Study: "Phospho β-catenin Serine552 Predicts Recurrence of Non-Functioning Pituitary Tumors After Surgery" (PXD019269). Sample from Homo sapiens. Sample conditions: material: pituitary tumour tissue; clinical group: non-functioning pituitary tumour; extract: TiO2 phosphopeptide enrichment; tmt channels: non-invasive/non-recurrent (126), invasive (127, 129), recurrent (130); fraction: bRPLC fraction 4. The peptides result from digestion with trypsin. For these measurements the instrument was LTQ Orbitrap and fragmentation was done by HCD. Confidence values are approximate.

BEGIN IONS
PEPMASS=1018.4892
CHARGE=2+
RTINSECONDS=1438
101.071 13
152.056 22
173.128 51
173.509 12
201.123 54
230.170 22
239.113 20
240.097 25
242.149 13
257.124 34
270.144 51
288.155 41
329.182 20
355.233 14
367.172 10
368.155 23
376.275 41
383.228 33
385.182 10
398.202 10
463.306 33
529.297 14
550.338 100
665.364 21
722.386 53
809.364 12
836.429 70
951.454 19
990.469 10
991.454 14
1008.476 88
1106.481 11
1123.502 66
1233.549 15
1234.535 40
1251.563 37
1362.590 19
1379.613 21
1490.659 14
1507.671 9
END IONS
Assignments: 376.275: y1 +K[TMT6plex] | 463.306: y2 +S | 550.338: y3 +S | 665.364: y4 +D | 722.386: y5 +G | 836.429: y6 +N | 951.454: y7 +D | 1008.476: y8 +G | 1123.502: y9 +D | 1251.563: y10 +Q | 1379.613: y11 +Q | 1507.671: y12 +Q | 201.123: b2 +SL | 288.155: b3 +S | 529.297: b5 +LQ | 990.469: y8-H2O | 991.454: y8-NH3 | 1106.481: y9-NH3 | 1233.549: y10-H2O | 1234.535: y10-NH3 | 1362.590: y11-NH3 | 1490.659: y12-NH3 | 809.364: y13-H2O^2 | 270.144: b3-H2O | 383.228: b4-H2O | 173.128: a2 | 242.149: internal LQ | 257.124: internal QQ | 329.182: internal SLQ | 385.182: internal QQQ | 101.071: imm Q | 230.170: whole tag
Putative peptide: SLSLQQQQDGDNGDSSK[TMT6plex], very strong
Modified residues: a TMT 6/10/11-plex tag on K17; Elemental formula: C78[13C]4H135N24[15N]O35; Intensity explained: 89%; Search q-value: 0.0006; Species: Homo sapiens; Order taken from the database: S1-L2, L4-Q5